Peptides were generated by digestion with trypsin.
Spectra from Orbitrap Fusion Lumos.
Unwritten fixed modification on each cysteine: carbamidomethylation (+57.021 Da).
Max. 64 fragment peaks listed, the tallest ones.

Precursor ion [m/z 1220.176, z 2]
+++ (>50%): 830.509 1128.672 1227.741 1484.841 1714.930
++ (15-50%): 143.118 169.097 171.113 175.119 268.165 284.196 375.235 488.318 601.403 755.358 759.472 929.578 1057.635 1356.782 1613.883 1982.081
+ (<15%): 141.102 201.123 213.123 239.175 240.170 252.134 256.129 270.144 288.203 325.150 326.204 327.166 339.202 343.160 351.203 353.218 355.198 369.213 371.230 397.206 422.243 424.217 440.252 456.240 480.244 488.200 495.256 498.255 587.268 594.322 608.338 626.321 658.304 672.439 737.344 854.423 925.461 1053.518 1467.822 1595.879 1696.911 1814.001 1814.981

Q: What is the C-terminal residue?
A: Residue: arginine (R).

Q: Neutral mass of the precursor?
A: First m/z − 1.00728, then × 2: 2438.337 Da.

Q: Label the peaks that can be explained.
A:
- y1, 175.119
- y2, 288.203
- y3, 375.235
- y4, 488.318
- y5, 601.403
- y6, 672.439
- y7, 759.472
- y8, 830.509
- y9, 929.578
- y10, 1057.635
- y11, 1128.672
- y12, 1227.741
- y13, 1356.782
- y14, 1484.841
- y15, 1613.883
- y16, 1714.930
- y17, 1814.001
- y19, 1982.081
- b2, 171.113
- b3, 284.196
- b4, 371.230
- y14-NH3, 1467.822
- y15-H2O, 1595.879
- y16-H2O, 1696.911
- b4-H2O, 353.218
- b5-H2O, 440.252
- b7-H2O, 608.338
- a2, 143.118
- PA-CO internal, 141.102
- PA internal, 169.097
- LS internal, 201.123
- SPA internal, 256.129
- PAV internal, 268.165
- SSPA internal, 343.160
- SPAV internal, 355.198
- PAVT internal, 369.213
- TEQE internal, 488.200
- PAVTE internal, 498.255

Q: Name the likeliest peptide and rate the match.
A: AVLSSPAVTEQEVAQVASAILSLR
How sure: 99%
Alternatives: none close

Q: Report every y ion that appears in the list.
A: y1, y2, y3, y4, y5, y6, y7, y8, y9, y10, y11, y12, y13, y14, y15, y16, y17 and y19.

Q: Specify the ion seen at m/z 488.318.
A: m/z 488.318, ion y4, the last 4 residues (LSLR), charge 1+.